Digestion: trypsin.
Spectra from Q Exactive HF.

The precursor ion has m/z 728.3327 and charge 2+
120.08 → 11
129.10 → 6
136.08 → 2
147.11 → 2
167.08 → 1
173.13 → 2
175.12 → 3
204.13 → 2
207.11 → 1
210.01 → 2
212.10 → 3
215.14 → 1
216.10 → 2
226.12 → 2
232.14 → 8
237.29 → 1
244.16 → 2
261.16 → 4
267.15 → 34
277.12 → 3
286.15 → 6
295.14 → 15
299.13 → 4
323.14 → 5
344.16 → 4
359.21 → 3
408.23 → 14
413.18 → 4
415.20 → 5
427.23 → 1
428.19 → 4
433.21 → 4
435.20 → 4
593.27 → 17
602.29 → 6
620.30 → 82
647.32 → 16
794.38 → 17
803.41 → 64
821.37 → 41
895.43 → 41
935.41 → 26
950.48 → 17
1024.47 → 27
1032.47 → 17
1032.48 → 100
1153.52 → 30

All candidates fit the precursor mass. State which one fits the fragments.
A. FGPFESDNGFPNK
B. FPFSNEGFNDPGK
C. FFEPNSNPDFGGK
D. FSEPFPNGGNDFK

The answer is C. b and y ions matched to peaks: 2 for A, 3 for B, 9 for C and 1 for D.

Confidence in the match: 0.99
Matched peaks: {"imm. F": 120.08, "y1-H2O": 129.10, "y1": 147.11, "y2": 204.13, "internal-PN": 212.10, "y3": 261.16, "a2": 267.15, "internal-FE": 277.12, "b2": 295.14, "internal-PNS": 299.13, "y4": 408.23, "internal-PNSN": 413.18, "y6-H2O": 602.29, "y6": 620.30, "y8": 821.37, "y9": 935.41, "y10": 1032.48}